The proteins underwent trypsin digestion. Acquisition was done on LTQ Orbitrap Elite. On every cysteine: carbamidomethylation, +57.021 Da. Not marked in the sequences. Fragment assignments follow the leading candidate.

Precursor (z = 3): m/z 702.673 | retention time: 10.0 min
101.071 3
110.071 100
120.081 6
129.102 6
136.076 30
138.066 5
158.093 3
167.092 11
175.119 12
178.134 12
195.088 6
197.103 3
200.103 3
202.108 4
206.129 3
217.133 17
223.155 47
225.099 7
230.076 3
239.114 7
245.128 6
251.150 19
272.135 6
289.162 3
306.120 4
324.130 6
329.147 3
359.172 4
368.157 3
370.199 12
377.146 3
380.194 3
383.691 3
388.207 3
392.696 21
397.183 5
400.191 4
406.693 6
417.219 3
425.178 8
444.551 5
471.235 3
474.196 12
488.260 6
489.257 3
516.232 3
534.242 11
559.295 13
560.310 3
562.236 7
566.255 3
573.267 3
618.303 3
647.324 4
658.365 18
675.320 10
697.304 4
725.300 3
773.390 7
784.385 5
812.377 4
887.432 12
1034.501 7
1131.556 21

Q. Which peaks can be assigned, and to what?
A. 101.071 is imm. Q; 110.071 is imm. H; 120.081 is imm. F; 136.076 is imm. Y; 158.093 is y1-NH3; 167.092 is internal-GH-CO; 175.119 is y1; 195.088 is internal-GH; 200.103 is internal-AQ; 217.133 is internal-PF-CO; 223.155 is a2; 230.076 is internal-ND; 239.114 is internal-HT; 245.128 is internal-PF; 251.150 is b2; 272.135 is y2-NH3; 289.162 is y2; 306.120 is internal-EGH-H2O; 324.130 is internal-EGH; 329.147 is internal-NDV; 359.172 is internal-PFN; 368.157 is internal-HTE; 370.199 is b3-H2O; 377.146 is internal-FND; 388.207 is b3; 400.191 is y3-NH3; 406.693 is b7^2; 417.219 is y3; 425.178 is internal-HTEG; 471.235 is y4-NH3; 474.196 is internal-PFND; 488.260 is y4; 489.257 is b4; 559.295 is y5; 573.267 is internal-PFNDV; 618.303 is b5; 647.324 is a6; 658.365 is y6; 675.320 is b6; 773.390 is y7; 784.385 is a7; 812.377 is b7; 887.432 is y8; 1034.501 is y9; 1131.556 is y10

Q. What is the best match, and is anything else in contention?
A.
1) HIHTEGHYPFNDVAAQNR (99%)

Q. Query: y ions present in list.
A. y1, y2, y3, y4, y5, y6, y7, y8, y9 and y10.

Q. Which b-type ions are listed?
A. b2, b3, b4, b5, b6 and b7.

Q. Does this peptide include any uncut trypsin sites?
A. No.